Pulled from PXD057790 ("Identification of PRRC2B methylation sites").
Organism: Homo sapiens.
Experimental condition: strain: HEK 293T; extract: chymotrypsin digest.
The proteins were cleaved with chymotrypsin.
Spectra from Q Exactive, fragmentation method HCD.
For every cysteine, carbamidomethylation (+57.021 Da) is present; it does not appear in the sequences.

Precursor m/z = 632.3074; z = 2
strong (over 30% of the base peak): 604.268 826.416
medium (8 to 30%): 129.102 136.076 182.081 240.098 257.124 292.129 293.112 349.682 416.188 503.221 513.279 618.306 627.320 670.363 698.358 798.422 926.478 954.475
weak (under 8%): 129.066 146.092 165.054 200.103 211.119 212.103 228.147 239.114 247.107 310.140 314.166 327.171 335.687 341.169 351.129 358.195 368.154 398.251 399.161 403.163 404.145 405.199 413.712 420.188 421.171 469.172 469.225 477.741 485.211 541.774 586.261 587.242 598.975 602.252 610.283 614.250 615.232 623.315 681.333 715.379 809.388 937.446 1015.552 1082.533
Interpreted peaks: 136.08 is Imm-Y, 182.08 is y1, 200.10 is internal AQ, 211.12 is b2-NH3, 228.15 is b2, 257.12 is internal QQ, 292.13 is y2-H2O, 293.11 is y2-NH3, 310.14 is y2, 314.17 is b6++, 341.17 is b7-NH3++, 349.68 is b7++, 398.25 is b4, 405.20 is b8-NH3++, 413.71 is b8++, 420.19 is y3-H2O, 421.17 is y3-NH3, 469.23 is b9-NH3++, 477.74 is b9++, 513.28 is b5, 541.77 is b10++, 627.32 is b6, 670.36 is a7, 681.33 is b7-NH3, 698.36 is b7, 798.42 is a8, 809.39 is b8-NH3, 826.42 is b8, 926.48 is a9, 937.45 is b9-NH3, 954.48 is b9, 1082.53 is b10
Candidate sequences:
1) ARVADNAQQQY	near certain, 99%
PTMs: none
Calculated mass: 1262.6004 Da
Error: -0.1 ppm
Bonds covered: 8 of 10
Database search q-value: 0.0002
Taxon: Homo sapiens